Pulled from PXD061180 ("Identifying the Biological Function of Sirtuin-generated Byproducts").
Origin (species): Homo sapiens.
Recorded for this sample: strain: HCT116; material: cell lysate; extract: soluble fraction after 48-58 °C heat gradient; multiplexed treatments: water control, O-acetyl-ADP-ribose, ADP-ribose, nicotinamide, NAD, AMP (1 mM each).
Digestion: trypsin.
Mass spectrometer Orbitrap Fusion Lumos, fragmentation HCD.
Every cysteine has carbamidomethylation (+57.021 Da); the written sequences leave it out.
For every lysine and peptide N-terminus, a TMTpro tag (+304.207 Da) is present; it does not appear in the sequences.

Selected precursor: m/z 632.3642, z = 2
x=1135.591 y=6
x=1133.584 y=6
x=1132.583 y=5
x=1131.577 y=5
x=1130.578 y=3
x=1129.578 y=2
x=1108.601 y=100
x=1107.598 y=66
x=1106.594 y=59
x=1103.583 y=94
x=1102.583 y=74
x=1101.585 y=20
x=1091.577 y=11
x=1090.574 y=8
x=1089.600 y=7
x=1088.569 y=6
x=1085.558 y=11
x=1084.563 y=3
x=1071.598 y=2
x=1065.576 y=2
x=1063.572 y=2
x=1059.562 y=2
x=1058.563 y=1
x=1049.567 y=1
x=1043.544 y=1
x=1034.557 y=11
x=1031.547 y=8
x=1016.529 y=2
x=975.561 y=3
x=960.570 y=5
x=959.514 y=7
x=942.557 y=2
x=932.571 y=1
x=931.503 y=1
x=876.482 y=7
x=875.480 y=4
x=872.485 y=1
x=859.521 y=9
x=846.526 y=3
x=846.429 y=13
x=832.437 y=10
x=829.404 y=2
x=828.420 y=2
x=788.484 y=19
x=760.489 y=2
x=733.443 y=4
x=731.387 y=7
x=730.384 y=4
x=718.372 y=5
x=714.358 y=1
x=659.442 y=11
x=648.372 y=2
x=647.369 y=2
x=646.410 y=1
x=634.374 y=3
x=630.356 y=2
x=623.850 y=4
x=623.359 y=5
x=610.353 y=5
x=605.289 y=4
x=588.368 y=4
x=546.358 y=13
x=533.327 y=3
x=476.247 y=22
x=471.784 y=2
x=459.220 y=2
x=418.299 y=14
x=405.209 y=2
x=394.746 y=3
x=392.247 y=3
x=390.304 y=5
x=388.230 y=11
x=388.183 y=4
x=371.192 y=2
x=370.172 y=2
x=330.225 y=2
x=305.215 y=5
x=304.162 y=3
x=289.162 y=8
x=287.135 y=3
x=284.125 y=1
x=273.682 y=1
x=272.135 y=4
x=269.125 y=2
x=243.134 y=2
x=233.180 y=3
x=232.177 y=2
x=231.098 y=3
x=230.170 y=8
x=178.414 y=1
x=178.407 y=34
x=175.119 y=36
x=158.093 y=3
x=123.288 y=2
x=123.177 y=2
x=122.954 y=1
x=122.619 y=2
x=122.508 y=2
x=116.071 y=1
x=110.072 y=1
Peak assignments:
175.12,y1 +R
304.16,y2 +E
405.21,y3 +T
476.25,y4 +A
605.29,y5 +E
718.37,y6 +L
846.43,y7 +Q
418.30,b1 +L
546.36,b2 +Q
659.44,b3 +L
788.48,b4 +E
859.52,b5 +A
960.57,b6 +T
158.09,y1-NH3
287.14,y2-NH3
388.18,y3-NH3
459.22,y4-NH3
828.42,y7-H2O
829.40,y7-NH3
942.56,b6-H2O
1071.60,b7-H2O
390.30,a1
760.49,a4
932.57,a6
623.36,prec-H2O++
623.85,prec-NH3++
371.19,int(QLE)
305.22,cleaved tag
Interpretation: LQLEATER
Certainty: 0.99
Mods: only the fixed ones | Elemental formula: C48[13C]7H95N13[15N]2O18 | Calculated monoisotopic mass: 1262.7155 Da | Precursor error: -1.3 ppm | Bond coverage: 7 of 7 | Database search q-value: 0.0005 | Precursor neutral mass: 1262.714 Da